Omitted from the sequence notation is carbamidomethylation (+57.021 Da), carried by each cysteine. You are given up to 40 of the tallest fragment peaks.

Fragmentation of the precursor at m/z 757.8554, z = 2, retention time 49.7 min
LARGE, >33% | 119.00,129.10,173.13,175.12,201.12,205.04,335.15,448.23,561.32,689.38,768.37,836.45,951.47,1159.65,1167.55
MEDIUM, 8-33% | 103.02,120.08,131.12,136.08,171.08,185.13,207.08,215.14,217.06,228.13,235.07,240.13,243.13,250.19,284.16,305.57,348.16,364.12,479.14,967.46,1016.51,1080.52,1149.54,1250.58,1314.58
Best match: SLM(+15.99)SEDFQLLCR (near certain)
Monoisotopic mass: 1513.6905 Da; Backbone bonds with an ion: 10 of 11; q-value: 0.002; Protein: Melanotransferrin (Meltf, Q9R0R1); Residues: 247-258; Observed mass: 1513.696 Da; Residues the ladder does not order: S1-L2
Assignments: 175.12 y1; 335.15 y2; 448.23 y3; 561.32 y4; 689.38 y5; 836.45 y6; 951.47 y7; 1080.52 y8; 1167.55 y9; 1314.58 y10; 201.12 b2; 348.16 b3; 1149.54 y9-H2O; 1250.58 y10-CH4SO; 284.16 b3-CH4SO; 173.13 a2; 207.08 int M(+15.99)S-CO; 217.06 int M(+15.99)S-H2O; 235.07 int M(+15.99)S; 364.12 int M(+15.99)SE; 479.14 int M(+15.99)SED; 120.08 imm. F

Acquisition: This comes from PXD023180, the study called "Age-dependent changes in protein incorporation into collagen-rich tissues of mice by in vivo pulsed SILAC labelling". The material is from Mus musculus. Digestion enzyme: trypsin. Dissociation method: HCD.